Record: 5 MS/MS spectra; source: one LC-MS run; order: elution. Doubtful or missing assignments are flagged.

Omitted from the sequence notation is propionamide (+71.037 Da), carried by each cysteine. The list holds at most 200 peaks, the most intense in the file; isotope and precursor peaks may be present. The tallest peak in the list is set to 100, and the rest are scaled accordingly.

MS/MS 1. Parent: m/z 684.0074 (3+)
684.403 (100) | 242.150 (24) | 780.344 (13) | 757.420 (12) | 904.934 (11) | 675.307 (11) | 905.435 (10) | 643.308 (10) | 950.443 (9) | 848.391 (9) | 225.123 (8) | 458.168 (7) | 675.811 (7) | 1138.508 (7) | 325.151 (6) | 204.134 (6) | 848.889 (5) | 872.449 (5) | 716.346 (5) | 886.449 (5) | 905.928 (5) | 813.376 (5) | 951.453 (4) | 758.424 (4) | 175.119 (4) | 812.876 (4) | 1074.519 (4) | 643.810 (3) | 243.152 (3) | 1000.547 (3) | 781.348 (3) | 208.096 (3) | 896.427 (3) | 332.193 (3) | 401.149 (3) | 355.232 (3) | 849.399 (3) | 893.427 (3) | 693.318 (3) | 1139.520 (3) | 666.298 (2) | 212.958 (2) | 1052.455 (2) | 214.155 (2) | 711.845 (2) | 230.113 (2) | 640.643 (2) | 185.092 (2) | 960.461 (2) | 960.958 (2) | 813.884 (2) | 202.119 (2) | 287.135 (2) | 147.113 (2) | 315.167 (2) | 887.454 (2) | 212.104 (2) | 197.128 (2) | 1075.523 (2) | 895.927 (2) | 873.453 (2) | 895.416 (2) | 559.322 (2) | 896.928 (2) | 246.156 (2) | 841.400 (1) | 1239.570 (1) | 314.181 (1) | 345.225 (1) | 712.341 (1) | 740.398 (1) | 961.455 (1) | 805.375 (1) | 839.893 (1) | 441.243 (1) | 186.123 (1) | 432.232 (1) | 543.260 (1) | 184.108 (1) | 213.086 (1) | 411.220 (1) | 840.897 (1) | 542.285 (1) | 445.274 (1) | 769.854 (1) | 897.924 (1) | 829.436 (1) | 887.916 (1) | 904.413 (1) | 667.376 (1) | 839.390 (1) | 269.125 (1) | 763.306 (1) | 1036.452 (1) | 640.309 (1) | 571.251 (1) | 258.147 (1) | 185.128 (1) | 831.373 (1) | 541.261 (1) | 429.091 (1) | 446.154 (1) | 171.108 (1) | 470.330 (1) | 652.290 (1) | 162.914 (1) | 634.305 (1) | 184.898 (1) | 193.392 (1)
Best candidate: no peptide assigned

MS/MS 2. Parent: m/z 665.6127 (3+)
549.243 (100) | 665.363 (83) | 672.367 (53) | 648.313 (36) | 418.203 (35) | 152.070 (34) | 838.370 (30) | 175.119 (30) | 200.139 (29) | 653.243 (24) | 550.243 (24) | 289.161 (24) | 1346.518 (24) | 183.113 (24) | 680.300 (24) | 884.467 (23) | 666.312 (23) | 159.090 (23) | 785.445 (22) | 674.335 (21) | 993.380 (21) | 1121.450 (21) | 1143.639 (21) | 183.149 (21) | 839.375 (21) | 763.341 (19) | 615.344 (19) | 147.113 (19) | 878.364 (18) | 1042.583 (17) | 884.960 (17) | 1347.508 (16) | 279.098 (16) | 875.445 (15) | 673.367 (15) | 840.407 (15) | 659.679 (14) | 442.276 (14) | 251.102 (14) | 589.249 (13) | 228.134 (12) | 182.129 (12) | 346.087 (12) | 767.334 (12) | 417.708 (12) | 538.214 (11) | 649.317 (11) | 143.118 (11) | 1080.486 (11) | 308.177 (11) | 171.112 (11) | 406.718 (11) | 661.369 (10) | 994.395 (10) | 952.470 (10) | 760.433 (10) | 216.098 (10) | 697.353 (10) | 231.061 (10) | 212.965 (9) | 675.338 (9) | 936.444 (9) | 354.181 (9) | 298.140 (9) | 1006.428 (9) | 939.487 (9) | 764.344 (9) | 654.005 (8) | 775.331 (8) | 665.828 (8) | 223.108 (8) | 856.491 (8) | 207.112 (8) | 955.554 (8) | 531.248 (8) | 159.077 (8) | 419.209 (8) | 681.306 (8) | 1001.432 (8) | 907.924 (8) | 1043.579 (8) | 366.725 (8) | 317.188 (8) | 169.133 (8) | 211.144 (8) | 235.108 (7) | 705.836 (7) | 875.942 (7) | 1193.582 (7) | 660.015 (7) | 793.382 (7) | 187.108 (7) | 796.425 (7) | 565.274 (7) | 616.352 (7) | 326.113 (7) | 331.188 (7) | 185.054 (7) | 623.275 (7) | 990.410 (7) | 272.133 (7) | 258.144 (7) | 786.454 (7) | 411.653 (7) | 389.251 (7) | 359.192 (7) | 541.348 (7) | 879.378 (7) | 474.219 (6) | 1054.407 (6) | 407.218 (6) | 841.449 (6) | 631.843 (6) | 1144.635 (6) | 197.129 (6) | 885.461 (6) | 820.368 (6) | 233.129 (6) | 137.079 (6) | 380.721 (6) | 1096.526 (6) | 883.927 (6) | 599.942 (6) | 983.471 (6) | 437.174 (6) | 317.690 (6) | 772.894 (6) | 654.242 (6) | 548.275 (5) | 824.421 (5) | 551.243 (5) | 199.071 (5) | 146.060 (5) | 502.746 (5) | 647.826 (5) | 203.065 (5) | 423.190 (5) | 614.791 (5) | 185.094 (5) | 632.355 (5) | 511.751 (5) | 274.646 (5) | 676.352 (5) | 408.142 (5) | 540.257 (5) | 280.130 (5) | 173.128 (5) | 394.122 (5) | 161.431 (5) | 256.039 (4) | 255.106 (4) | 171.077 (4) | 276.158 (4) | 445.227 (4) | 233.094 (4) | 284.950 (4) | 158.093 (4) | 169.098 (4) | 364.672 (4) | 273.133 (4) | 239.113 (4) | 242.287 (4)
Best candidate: KSYWDSAYDDDVMENR as its M+1 isotope
P(correct): 0.99
Runners-up: none found
Marked peaks: y1 (175.12), y2 (289.16), y3 (418.20), y4 (549.24), y5 (648.31), y6 (763.34), y7 (878.36), b4 (565.27), b5 (680.30), b6 (767.33), b7 (838.37), b8 (1001.43), b11 (1346.52), y1-NH3 (158.09), y2-NH3 (272.13), b7-H2O (820.37), internal DDD (346.09), internal YDD (394.12), imm. W (159.09), y3 isotope (419.21), y4 isotope (550.24), y4 2nd isotope (551.24), y5 isotope (649.32), b5 isotope (681.31), y6 isotope (764.34), b7 isotope (839.38)

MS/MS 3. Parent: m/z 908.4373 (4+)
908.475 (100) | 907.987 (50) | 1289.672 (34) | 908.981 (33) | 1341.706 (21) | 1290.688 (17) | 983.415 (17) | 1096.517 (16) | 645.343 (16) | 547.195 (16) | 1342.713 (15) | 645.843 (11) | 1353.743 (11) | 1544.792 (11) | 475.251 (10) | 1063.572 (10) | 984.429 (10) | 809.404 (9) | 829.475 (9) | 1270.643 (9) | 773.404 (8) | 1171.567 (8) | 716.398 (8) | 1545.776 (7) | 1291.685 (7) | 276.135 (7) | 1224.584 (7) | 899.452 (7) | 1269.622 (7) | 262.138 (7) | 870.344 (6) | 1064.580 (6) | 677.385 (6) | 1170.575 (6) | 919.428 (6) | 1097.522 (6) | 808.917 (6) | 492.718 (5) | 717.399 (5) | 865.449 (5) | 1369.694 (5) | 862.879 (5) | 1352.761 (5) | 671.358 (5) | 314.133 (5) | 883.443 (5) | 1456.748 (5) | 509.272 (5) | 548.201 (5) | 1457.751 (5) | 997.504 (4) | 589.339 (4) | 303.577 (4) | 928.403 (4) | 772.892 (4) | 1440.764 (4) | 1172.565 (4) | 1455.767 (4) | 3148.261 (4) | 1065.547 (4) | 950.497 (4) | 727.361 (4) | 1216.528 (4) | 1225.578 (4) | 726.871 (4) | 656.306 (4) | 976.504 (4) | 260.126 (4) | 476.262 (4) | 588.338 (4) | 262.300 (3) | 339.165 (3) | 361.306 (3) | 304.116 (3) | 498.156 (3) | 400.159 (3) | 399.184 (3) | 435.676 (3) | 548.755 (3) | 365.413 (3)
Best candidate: DHFM[Oxidation]PPELLQSQSDTLETPSAPESFIQINVDK as its M+1 isotope
P(correct): 0.85
Runners-up: none found
Marked peaks: y2 (262.14), y4 (475.25), y5 (588.34), y6 (716.40), y7 (829.48), y9 (1063.57), y11 (1289.67), y11^2 (645.34), y14 (1544.79), y14^2 (772.89), b3 (400.16), b4 (547.20), b7 (870.34), b7^2 (435.68), b8 (983.42), b9 (1096.52), b9^2 (548.76), b10 (1224.58), b11^2 (656.31), b15-H2O^2 (862.88), b16-H2O^2 (919.43), internal SDT (304.12), internal PES (314.13), b4 isotope (548.20), y5 isotope (589.34), y11^2 isotope (645.84), y6 isotope (717.40), y9 isotope (1064.58), b9 isotope (1097.52), b10 isotope (1225.58)

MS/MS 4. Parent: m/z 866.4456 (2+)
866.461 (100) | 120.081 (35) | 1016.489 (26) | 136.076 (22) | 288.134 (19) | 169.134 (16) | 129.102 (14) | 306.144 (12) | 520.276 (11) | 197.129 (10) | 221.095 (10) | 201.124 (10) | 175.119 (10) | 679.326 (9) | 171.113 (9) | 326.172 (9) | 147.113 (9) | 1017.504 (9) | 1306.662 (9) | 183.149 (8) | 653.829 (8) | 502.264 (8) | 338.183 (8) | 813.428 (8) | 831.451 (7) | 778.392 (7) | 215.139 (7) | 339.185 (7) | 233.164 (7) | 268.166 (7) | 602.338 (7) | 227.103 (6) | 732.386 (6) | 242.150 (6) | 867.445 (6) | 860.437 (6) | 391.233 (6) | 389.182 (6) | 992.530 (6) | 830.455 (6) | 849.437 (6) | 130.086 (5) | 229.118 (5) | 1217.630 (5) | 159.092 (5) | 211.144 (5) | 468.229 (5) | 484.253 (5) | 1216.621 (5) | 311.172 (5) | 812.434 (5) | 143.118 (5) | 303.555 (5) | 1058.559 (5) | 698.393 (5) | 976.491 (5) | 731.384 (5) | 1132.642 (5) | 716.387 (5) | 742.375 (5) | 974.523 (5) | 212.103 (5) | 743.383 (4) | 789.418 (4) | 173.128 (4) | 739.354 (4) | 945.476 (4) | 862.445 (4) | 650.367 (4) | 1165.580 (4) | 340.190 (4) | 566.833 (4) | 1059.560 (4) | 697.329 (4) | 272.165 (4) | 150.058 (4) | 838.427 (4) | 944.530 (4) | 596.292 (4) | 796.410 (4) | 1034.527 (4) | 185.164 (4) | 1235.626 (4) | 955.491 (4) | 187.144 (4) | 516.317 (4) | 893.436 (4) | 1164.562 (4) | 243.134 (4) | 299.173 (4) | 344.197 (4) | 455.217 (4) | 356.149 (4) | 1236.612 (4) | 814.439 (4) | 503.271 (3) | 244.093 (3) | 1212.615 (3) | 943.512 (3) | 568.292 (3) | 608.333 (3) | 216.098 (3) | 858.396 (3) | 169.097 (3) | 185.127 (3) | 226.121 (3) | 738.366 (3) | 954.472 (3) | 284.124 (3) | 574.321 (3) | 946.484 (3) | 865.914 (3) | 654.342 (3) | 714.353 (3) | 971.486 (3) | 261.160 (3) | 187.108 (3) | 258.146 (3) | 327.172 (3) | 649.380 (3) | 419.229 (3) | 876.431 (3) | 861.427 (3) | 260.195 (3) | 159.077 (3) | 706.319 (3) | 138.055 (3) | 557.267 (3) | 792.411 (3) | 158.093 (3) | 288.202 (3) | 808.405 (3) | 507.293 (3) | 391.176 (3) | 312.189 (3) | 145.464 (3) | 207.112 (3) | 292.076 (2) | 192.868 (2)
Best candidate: ASFITPVPGGVGPMTVAM
P(correct): 0.80
Runners-up: none found
Marked peaks: y1 (150.06), y2 (221.10), y7 (706.32), y11 (1016.49), y13 (1212.62), b2 (159.08), b3 (306.14), b4 (419.23), b5 (520.28), b3-H2O (288.13), b5-H2O (502.26), b7-H2O (698.39), a4 (391.23), internal PGG (212.10), internal VPGG (311.17), internal ITP (312.19), internal PVPGGV (507.29), imm. F (120.08), b5-H2O isotope (503.27)

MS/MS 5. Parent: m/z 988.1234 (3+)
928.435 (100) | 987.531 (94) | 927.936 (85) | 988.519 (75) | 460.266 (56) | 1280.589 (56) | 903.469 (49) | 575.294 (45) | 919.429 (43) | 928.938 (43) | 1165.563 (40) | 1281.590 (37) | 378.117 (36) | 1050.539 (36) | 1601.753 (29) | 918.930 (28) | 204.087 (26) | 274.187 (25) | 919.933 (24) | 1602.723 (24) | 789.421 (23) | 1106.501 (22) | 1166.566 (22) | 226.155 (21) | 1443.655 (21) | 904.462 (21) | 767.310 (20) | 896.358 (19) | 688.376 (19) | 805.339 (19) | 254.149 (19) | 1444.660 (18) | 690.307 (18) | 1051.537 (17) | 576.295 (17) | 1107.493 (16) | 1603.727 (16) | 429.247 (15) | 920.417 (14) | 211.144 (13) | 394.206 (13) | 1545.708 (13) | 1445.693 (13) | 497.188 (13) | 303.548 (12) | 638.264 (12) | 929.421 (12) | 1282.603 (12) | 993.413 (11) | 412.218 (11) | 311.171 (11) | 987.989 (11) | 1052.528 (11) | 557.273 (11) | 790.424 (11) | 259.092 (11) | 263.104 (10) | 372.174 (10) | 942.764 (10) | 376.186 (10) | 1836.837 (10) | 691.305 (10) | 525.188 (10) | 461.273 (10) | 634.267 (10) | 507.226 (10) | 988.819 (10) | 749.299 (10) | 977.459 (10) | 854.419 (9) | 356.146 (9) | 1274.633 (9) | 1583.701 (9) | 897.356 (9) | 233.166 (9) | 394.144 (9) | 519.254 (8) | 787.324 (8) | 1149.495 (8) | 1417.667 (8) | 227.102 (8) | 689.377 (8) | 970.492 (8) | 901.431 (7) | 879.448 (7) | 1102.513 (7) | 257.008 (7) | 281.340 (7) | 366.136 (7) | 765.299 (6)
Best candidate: MMDFLEEPIPGVGTYDDFNTIDWVR as its M+2 isotope
P(correct): 0.99
Runners-up: none found
Marked peaks: y2 (274.19), y3 (460.27), y4 (575.29), y5 (688.38), y6 (789.42), y7 (903.47), y8 (1050.54), y9 (1165.56), y10 (1280.59), y11 (1443.66), y16^2 (927.94), b3 (378.12), b4 (525.19), b5 (638.26), b6 (767.31), b7 (896.36), b8 (993.41), b9 (1106.50), y13-H2O (1583.70), y16-H2O (1836.84), y16-H2O^2 (918.93), y16-NH3^2 (919.43), b6-H2O (749.30), a4 (497.19), internal PI (211.14), internal EP (227.10), internal PGV (254.15), internal EE (259.09), internal DF (263.10), internal PGVG (311.17), internal EEP (356.15), internal LEE (372.17), internal DFL (376.19), internal MDF (394.14), internal PGVGT (412.22), internal MDFL (507.23), y3 isotope (461.27), y4 isotope (576.30), y5 isotope (689.38), y6 isotope (790.42), b7 isotope (897.36), y16-NH3^2 isotope (919.93), y16^2 isotope (928.44), y16^2 2nd isotope (928.94), y8 isotope (1051.54), y9 isotope (1166.57), y10 isotope (1281.59), y10 2nd isotope (1282.60), y11 isotope (1444.66)

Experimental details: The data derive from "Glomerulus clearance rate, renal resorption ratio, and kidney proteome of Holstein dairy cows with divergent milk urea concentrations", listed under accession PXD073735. Sample origin: Bos taurus. Sample conditions: strain: German Holstein; material: kidney cortex and medulla; medium: total mixed ration, 15% crude protein. Proteins were proteolysed with trypsin. Tandem mass spectra were obtained on Q Exactive HF.